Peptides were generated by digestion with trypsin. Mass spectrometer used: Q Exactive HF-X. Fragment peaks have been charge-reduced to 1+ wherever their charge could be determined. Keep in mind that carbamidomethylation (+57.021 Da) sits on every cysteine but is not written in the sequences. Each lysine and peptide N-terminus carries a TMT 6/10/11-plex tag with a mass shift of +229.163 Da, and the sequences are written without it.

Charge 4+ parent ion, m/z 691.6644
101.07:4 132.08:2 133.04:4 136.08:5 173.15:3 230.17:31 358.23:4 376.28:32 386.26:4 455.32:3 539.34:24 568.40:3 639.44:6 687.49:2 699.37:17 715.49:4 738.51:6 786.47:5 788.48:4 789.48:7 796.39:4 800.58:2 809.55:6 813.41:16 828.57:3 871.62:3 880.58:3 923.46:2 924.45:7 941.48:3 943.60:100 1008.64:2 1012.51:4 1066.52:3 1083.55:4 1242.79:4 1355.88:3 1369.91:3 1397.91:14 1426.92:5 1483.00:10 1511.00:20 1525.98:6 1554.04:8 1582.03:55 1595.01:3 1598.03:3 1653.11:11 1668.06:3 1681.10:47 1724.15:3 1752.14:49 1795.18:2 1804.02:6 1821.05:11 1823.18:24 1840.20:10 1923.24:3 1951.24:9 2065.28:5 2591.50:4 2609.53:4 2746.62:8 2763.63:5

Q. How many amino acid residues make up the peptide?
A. It contains 16 residues.

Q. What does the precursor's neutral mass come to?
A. 2762.628 Da; that is (m/z − 1.00728) times 4.

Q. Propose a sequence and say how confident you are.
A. QKLDPKIAVAAQNCYK - 0.99

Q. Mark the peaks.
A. y(1) (376.28); y(2) (539.34); y(3) (699.37); y(4) (813.41); y(5) (941.48); y(6) (1012.51); y(7) (1083.55); y(12) (1821.05); b(1) (358.23); b(2) (715.49); b(3) (828.57); b(4) (943.60); b(6) (1397.91); b(7) (1511.00); b(8) (1582.03); b(9) (1681.10); b(10) (1752.14); b(11) (1823.18); b(12) (1951.24); b(13) (2065.28); y(4)-NH3 (796.39); y(5)-NH3 (924.45); y(7)-NH3 (1066.52); y(12)-NH3 (1804.02); a(2) (687.49); a(3) (800.58); a(6) (1369.91); a(7) (1483.00); a(8) (1554.04); a(9) (1653.11); a(10) (1724.15); a(11) (1795.18); a(12) (1923.24); precursor (2763.63); internal PK (455.32); internal PKI (568.40); internal PKIA (639.44); internal PKIAV (738.51); internal PKIAVA (809.55); Q immonium (101.07); C(cam) immonium (133.04); Y immonium (136.08); cleaved tag (230.17)

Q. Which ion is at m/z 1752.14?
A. Peak at m/z 1752.14, assigned b(10): the first 10 residues (QKLDPKIAVA), charge 1+.

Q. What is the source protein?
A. Triosephosphate isomerase (TPI1, P60174), residues 54 to 69.

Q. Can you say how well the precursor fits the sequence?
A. The calculated m/z is 691.6645, so the error is -0.1 ppm.

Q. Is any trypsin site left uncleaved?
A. n = 2; after K2 and K6.